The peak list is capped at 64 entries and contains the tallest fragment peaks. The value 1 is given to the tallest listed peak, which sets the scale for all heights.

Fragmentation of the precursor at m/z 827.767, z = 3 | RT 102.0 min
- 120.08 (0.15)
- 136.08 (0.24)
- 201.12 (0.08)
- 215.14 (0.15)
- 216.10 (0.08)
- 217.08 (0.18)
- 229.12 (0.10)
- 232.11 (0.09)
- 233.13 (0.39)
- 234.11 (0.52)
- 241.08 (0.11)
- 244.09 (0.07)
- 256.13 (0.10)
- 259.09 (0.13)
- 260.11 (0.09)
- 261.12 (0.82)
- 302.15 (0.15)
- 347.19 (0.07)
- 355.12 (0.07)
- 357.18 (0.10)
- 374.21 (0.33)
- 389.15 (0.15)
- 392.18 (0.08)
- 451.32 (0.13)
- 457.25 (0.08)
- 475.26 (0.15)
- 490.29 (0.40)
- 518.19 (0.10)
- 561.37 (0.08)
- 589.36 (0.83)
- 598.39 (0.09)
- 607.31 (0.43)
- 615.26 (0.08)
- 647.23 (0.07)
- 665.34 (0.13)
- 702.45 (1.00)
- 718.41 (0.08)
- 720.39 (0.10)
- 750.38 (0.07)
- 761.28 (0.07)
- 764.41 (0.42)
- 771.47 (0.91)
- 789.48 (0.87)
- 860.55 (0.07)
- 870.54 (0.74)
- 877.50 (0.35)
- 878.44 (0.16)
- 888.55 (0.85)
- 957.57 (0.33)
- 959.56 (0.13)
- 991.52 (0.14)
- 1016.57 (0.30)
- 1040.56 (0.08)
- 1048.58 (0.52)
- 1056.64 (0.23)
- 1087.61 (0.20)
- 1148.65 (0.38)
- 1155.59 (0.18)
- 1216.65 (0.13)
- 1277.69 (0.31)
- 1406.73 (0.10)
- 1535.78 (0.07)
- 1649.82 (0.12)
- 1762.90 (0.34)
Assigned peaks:
234.11	y2 +TN
347.19	y3 +I
607.31	y5 +PY
720.39	y6 +I
490.29	b2 +[TMTpro]-GQ
589.36	b3 +V
702.45	b4 +L
789.48	b5 +S
888.55	b6 +V
1048.58	b7 +C[Carbamidomethyl]
216.10	y2-18
217.08	y2-17
771.47	b5-18
870.54	b6-18
561.37	a3
860.55	a6
201.12	int. LS
215.14	int. IT
229.12	int. VE
232.11	int. VC[Carbamidomethyl]-28
233.13	int. PY-28
241.08	int. EE-18
244.09	int. EN
259.09	int. EE
260.11	int. VC[Carbamidomethyl]
261.12	int. PY
357.18	int. ENI
374.21	int. IPY
389.15	int. C[Carbamidomethyl]VE
475.26	int. PYIT
518.19	int. C[Carbamidomethyl]VEE
136.08	immonium Y
What it could be: {"[TMTpro]-GQVLSVC[Carbamidomethyl]VEEENIIPYITN": "99%"}
Mods: a TMTpro tag on the N-terminus and carbamidomethylation on C7 | Elemental formula: C103[13C]7H178N24[15N]2O36S | Bond coverage: 10 of 18 | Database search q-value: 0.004 | Neutral mass: 2480.279 Da | Residues whose order the peaks leave open: G1-Q2, V8-I13, P15-Y16, T18-N19

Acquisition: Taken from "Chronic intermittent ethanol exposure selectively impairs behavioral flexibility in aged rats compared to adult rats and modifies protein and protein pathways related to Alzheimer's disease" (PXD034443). Taxon: Rattus norvegicus. Conditions of this sample: material: hippocampus; time: young adult (8 weeks old at start); tmt mix: ethanol gavage and water gavage rats; fraction: 20. The sample was digested using trypsin. The instrument was Q Exactive HF.